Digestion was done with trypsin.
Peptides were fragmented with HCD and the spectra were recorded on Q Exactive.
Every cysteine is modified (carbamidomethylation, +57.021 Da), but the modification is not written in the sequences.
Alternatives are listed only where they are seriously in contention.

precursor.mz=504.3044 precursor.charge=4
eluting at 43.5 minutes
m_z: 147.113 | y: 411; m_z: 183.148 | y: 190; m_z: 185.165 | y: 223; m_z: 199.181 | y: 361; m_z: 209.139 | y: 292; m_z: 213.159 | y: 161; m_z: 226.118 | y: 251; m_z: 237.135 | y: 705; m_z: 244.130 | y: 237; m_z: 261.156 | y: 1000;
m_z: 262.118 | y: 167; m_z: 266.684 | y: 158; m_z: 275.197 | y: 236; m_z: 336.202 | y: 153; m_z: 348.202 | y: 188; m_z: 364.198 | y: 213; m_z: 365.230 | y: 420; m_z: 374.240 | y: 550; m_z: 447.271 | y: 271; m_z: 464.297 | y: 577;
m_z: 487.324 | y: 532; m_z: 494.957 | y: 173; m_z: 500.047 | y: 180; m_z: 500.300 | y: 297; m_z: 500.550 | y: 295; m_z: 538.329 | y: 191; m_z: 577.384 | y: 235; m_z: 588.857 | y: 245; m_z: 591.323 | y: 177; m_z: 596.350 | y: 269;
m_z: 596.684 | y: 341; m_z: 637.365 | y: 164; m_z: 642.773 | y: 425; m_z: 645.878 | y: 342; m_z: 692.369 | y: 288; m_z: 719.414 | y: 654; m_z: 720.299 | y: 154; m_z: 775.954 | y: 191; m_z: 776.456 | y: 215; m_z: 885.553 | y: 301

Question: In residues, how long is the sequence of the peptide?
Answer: Residue count: 17.

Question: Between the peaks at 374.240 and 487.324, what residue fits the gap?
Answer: The peaks are 113.084 apart, matching leucine or isoleucine (L/I) with residue mass 113.084.

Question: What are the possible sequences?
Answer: KVHVIFNYKGKNVLINK
ID confidence: confident

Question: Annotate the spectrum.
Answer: y1 147.11; y2 261.16; y3 374.24; y4 487.32; y8 885.55; y10^2+ 588.86; y11^2+ 645.88; y12^2+ 719.41; y13^2+ 775.95; y15^3+ 596.35; b3 365.23; b4 464.30; b5 577.38; y2-NH3 244.13; y11-NH3^2+ 637.37; b3-NH3 348.20; b4-NH3 447.27; precursor-NH3^4+ 500.05; internal-VI-CO 185.17; internal-VH-CO 209.14; internal-VI 213.16; internal-VH 237.14; internal-FN 262.12; internal-VHV 336.20; precursor-NH3^4+ isotope 500.30; precursor-NH3^4+ 2nd isotope 500.55; y15^3+ isotope 596.68; y13^2+ isotope 776.46